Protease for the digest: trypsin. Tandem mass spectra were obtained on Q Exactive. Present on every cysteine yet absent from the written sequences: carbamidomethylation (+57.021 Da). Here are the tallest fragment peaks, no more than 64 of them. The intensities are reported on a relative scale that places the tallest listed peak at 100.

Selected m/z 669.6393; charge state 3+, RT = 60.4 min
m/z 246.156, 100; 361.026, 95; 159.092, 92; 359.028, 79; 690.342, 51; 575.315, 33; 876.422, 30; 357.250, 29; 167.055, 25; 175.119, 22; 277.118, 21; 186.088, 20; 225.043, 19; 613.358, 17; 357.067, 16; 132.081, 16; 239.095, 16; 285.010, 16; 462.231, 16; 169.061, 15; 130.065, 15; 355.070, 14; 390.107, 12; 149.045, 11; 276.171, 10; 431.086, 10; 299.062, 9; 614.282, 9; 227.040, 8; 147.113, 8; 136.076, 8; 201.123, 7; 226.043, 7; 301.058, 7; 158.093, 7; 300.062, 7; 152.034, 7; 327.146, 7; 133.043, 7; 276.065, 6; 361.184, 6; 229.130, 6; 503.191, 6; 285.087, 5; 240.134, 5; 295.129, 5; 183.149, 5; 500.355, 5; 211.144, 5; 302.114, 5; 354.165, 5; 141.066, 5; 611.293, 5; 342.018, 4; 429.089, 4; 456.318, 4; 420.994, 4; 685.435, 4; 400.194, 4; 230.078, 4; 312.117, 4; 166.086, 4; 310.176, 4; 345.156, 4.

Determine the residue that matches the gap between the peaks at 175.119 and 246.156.
A difference of 71.037 is observed; it matches alanine (A), residue mass 71.037.

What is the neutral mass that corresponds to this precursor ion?
(m/z − 1.00728) × 3 = 2005.896 Da.

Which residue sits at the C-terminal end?
It is arginine (R).

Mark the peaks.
{"175.119": "y1 +R", "246.156": "y2 +A", "361.184": "y3 +D", "462.231": "y4 +T", "575.315": "y5 +L", "690.342": "y6 +D", "876.422": "y7 +W", "186.088": "b2 +GQ", "229.130": "y2-NH3", "169.061": "b2-NH3", "611.293": "b6-H2O", "158.093": "a2", "327.146": "internal-WGT-H2O", "345.156": "internal-WGT", "390.107": "internal-CDN", "503.191": "internal-CDNL", "133.043": "C(cam) immonium", "159.092": "W immonium"}

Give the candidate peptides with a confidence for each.
GQWGTVCDNLWDLTDAR
How sure: 0.99

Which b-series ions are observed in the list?
b2.

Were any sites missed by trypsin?
The peptide contains none.

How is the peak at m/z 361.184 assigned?
The signal at m/z 361.184 corresponds to y3, namely the last 3 residues (DAR), charge 1+.

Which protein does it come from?
Galectin-3-binding protein (LGALS3BP, A0A3Q2I8H8), residues 43 to 59.